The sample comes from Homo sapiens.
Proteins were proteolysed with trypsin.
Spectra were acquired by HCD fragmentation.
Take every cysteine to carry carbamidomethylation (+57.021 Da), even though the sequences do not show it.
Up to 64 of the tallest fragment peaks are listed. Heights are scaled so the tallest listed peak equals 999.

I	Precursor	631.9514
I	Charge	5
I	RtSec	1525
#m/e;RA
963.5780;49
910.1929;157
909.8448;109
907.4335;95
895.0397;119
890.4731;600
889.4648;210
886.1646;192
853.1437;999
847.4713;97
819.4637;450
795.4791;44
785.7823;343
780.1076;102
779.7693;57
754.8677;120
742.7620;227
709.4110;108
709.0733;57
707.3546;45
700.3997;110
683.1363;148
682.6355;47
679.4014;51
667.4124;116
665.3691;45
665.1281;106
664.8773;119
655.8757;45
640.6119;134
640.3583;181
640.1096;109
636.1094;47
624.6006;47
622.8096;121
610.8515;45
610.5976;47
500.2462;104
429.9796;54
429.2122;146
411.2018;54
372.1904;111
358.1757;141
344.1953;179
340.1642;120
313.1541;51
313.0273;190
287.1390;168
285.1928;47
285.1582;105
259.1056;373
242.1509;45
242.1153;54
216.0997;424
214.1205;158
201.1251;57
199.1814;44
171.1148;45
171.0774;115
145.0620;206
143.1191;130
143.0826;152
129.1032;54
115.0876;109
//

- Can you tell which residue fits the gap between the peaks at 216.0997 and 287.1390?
  Gap 71.0393: alanine (A), residue mass 71.0371.

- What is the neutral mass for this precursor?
  Taking the proton mass 1.00728 off the m/z and then multiplying by 5 gives 3154.721 Da.

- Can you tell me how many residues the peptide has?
  The peptide has 31 residues.

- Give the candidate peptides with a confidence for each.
  #1 SGAAAAAVTTETAQHAQGAKPQVQPQKRKPK, probability 99%

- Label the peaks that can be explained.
  y11++	667.41
y14++	795.48
y16++	895.04
y17++	963.58
y19+++	709.07
y20+++	742.76
y21+++	785.78
y22+++	819.46
y23+++	853.14
y24+++	886.16
y25+++	909.84
b2	145.06
b3	216.10
b4	287.14
b5	358.18
b6	429.21
b7	500.25
y1-H2O	129.10
b5-H2O	340.16
b6-H2O	411.20
internal-AA-CO	115.09
internal-AA	143.08
internal-AV-CO	143.12
internal-AV	171.11
internal-VT	201.13
internal-AAA	214.12
internal-AAV	242.15
internal-AAAA	285.16
y19+++ isotope	709.41

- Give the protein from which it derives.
  Ferrochelatase, mitochondrial (FECH, P22830), residues 38 to 68.

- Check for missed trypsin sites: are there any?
  Missed after K27 and R28; count 2.